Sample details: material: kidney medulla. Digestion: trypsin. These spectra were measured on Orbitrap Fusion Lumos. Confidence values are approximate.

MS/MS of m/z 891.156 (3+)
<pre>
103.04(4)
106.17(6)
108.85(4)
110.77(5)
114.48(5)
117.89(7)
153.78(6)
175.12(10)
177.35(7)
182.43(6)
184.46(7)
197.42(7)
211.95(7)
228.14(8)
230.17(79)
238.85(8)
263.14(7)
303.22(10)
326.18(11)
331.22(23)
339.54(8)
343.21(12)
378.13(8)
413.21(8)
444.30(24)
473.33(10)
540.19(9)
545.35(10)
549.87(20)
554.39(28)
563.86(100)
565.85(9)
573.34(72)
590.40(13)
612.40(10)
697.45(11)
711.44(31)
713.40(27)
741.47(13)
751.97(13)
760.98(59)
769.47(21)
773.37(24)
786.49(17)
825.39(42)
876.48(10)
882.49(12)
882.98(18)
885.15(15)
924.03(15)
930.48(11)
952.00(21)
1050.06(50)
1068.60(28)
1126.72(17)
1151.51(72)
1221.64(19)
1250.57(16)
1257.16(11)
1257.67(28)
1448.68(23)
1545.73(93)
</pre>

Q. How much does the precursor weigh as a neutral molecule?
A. The value is 2670.446 Da, the product of (m/z − 1.00728) and 3.

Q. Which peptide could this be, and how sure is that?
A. {"(tmt)-TLEPVK(tmt)PPTVPNDYMTSPAR": 0.99}

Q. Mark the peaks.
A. {"y1": 175.12, "whole tag": 230.17, "a1": 303.22, "y3-17": 326.18, "b1": 331.22, "y3": 343.21, "y4-17": 413.21, "b2": 444.30, "a3": 545.35, "internal-PVK(tmt)": 554.39, "b6^2": 563.86, "b3": 573.34, "b7^2": 612.40, "b9^2": 711.44, "a5": 741.47, "b10-18^2": 751.97, "b10^2": 760.98, "b5": 769.47, "y14^2": 773.37, "y7": 825.39, "prec-18^3": 885.15, "b13^2": 924.03, "y15^2": 952.00, "y17^2": 1050.06, "b6": 1126.72, "y10": 1151.51, "y11": 1250.57, "y13": 1448.68, "y14": 1545.73}

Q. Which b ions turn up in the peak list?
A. b1, b2, b3, b5, b6, b7, b9, b10 and b13.

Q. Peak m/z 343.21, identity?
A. The identity of the m/z 343.21 peak is y3: the last 3 residues (PAR), charge 1+.

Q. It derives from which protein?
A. Abl interactor 1 (ABI1, A0ABI7YS12), residues 200 to 219.